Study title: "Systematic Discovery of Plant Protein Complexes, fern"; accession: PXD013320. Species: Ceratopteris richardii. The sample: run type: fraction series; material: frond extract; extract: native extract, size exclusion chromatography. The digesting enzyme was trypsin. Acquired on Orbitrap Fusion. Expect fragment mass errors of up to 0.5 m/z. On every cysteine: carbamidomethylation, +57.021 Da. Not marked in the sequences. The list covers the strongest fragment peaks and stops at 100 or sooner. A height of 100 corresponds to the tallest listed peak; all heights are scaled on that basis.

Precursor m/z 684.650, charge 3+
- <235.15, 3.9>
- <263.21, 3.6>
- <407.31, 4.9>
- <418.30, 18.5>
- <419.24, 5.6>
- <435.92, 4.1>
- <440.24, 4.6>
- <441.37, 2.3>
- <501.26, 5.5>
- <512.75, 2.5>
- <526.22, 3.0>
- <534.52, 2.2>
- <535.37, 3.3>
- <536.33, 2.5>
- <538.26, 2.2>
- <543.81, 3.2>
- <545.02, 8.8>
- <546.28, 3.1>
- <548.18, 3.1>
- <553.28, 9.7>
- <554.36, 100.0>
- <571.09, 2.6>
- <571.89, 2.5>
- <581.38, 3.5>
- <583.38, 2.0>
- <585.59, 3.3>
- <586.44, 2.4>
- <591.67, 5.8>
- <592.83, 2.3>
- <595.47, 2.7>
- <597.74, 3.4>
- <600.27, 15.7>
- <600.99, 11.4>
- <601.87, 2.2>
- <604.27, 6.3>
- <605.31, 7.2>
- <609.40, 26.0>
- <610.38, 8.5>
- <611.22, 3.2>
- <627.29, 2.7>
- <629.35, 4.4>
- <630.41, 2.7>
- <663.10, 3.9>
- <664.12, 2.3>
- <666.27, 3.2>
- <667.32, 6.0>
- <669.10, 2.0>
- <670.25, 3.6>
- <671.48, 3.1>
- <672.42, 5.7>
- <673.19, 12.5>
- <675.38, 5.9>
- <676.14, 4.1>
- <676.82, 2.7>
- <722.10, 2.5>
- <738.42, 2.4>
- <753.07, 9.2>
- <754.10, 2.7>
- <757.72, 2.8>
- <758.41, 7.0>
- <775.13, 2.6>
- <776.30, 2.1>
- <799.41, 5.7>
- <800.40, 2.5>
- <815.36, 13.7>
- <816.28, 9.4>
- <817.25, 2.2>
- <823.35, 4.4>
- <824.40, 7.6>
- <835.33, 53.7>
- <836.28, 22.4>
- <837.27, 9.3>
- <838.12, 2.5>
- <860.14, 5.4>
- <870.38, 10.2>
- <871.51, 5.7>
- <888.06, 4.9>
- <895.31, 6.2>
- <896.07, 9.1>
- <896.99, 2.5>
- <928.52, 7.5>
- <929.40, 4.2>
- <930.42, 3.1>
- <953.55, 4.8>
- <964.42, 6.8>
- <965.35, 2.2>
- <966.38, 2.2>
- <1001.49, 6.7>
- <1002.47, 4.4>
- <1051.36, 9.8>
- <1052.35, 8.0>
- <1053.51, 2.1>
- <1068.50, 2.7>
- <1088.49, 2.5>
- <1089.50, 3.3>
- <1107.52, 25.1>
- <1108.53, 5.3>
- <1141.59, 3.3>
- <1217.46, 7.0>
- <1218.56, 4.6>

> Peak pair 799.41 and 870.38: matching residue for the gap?
The residue mass of alanine (A) is 71.04, which matches the gap of 70.97.

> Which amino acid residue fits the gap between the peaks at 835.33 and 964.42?
The separation is 129.09, consistent with glutamate (E) at residue mass 129.04.

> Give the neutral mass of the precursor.
Neutral mass = 3 × (m/z − 1.00728) = 2050.928 Da.

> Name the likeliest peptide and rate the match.
KVEEALEAMSEPEAMEMK (confident)

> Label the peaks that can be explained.
y4	538.26
y7	835.33
y7²⁺	418.30
y8	964.42
y9	1051.36
y9²⁺	526.22
y10²⁺	591.67
y11²⁺	627.29
b6	670.25
b7	799.41
b8	870.38
b9	1001.49
b10	1088.49
b10²⁺	545.02
b11	1217.46
b11²⁺	609.40
b15²⁺	823.35
b11-H2O²⁺	600.27
b7+i	800.40
y7+i	836.28
b8+i	871.51
y8+i	965.35
b9+i	1002.47
y9+i	1052.35
b11+i	1218.56

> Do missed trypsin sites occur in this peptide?
1 found, after K1.

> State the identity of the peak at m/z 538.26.
m/z 538.26: y4, the last 4 residues (MEMK), charge 1+.

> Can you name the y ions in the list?
y4, y7, y8, y9, y10 and y11.